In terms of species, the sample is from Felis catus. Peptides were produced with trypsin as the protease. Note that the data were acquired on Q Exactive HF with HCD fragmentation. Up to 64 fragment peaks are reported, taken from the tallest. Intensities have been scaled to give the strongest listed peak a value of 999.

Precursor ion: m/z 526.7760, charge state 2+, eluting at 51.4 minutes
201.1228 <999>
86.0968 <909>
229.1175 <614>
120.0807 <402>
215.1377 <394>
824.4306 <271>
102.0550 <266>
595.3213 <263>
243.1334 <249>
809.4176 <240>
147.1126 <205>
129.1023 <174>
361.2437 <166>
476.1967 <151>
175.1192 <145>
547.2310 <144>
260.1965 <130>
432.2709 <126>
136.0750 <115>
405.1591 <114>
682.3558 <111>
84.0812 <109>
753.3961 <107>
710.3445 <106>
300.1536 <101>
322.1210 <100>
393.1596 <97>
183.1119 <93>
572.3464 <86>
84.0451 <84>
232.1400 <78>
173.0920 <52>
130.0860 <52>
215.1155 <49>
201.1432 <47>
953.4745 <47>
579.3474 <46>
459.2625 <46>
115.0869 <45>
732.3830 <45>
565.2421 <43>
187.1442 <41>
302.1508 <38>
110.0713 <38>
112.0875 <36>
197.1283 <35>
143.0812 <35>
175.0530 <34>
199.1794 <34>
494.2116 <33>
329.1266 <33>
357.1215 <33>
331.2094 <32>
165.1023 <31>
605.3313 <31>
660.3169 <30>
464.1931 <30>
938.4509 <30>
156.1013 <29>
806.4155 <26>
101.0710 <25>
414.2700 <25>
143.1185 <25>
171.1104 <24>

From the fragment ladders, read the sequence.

Charge 2+ and m/z 526.7760 put the neutral mass of the precursor at 1051.537 Da.

y ladder, read from the C-terminal end, beginning with water plus a proton (19.018):
y1 147.1126: +128.0948 = K
y2 260.1965: +113.0839 = L/I
y3 361.2437: +101.0472 = T
y5 579.3474: +218.1037 = a gap that fits A + F (order open)
y6 682.3558: +103.0084 = C
y7 753.3961: +71.0403 = A
y8 824.4306: +71.0345 = A
y9 953.4745: +129.0439 = E
What remains between the final y ion and the whole peptide (MH+)? 99.07 = V

Reading from the N-terminal end, the b series starts at a proton (1.007):
b2 229.1175: +228.1102 = a gap that fits D + L/I, or E + V, or M + P (order open)
b3 300.1536: +71.0361 = A

These singly charged ions give only part of the sequence: VEAAC<gap 218.1037>TLK. I and L are not distinguished.

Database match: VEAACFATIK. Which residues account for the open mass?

- FA: calculated 218.106, observed 218.1037
Total: 1051.537 Da calculated, 1051.537 Da from the precursor.

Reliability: confident, 99%
Ions assigned: 84.0451 -> imm. E-H2O, 84.0812 -> imm. K-NH3, 86.0968 -> imm. L/I, 102.0550 -> imm. E, 115.0869 -> AA-CO internal, 120.0807 -> imm. F, 129.1023 -> y(1)-H2O, 130.0860 -> y(1)-NH3, 143.0812 -> AA internal, 147.1126 -> y(1), 173.0920 -> AT internal, 175.0530 -> AC internal, 187.1442 -> TI-CO internal, 197.1283 -> TI-H2O internal, 201.1228 -> a(2), 215.1377 -> TI internal, 229.1175 -> b(2), 260.1965 -> y(2), 300.1536 -> b(3), 322.1210 -> ACF internal, 361.2437 -> y(3), 393.1596 -> AACF internal, 414.2700 -> y(4)-H2O, 579.3474 -> y(5), 682.3558 -> y(6), 753.3961 -> y(7), 806.4155 -> y(8)-H2O, 824.4306 -> y(8), 953.4745 -> y(9)